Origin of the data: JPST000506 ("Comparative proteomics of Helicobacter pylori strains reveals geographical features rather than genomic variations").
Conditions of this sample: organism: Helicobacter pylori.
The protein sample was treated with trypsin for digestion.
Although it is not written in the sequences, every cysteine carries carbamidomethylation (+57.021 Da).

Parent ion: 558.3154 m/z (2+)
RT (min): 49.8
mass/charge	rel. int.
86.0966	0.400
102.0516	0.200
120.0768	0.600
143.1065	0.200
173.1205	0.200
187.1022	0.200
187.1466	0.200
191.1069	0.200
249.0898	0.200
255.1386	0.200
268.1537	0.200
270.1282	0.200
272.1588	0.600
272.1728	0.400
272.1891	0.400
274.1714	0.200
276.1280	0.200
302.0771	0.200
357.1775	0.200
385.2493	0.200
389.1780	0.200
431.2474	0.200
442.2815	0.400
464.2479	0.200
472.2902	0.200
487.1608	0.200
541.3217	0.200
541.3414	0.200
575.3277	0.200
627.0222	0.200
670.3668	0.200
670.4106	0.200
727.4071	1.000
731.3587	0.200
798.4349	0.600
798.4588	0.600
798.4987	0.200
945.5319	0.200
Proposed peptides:
  GLFAGEVGIPR (confidence 99%)
Elemental formula: C51H82N14O14
Monoisotopic mass: 1114.6135 Da
Error: +2.5 ppm
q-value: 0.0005
Order not fixed by the main ion series: G1-L2, G5-E6, P10-R11
Fragment annotation: y2 at 272.1728; y3 at 385.2493; y4 at 442.2815; y5 at 541.3414; y7 at 727.4071; y8 at 798.4349; y9 at 945.5319; b8 at 731.3587; y2-NH3 at 255.1386; y9-H2O 2+ at 464.2479; internal AGEV at 357.1775; imm. L/I at 86.0966